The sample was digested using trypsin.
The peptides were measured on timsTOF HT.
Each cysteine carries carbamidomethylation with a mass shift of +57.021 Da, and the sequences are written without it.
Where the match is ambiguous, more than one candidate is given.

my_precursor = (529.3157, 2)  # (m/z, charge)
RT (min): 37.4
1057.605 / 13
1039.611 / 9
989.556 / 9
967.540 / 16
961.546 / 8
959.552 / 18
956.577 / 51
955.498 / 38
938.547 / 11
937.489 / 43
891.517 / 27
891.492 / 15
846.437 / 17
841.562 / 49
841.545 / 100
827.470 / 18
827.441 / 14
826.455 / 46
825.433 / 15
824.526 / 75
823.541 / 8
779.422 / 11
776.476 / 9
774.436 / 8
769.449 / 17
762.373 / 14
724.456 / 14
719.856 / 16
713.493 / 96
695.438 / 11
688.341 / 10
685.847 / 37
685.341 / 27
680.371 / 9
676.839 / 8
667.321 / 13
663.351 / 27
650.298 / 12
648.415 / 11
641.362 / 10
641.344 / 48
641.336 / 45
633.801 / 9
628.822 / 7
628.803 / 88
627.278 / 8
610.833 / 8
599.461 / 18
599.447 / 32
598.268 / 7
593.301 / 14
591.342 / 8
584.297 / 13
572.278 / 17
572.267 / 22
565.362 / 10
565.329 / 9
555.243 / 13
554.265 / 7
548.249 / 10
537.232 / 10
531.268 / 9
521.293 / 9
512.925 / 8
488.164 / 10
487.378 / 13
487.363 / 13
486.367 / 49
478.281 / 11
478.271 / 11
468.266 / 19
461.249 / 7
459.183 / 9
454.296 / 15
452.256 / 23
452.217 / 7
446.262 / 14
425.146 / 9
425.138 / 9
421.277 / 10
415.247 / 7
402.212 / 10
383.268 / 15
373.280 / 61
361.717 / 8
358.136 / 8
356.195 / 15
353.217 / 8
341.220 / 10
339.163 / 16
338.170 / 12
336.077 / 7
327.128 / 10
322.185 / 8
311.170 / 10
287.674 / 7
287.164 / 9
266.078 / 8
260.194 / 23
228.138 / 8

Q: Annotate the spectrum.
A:
260.194  y2
327.128  b3-18
341.220  int. NII
356.195  int. QNI
358.136  int. DQN
373.280  y3
421.277  y7^2+
459.183  b4
486.367  y4
554.265  b5-18
555.243  b5-17
572.267  b5
599.447  y5
685.341  b6
713.493  y6
824.526  y7-17
841.545  y7
956.577  y8

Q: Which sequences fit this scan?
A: TDQNIILLK - almost certain, 99%

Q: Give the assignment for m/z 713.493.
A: The ion observed at m/z 713.493 is y6. It represents the last 6 residues (NIILLK), charge 1+.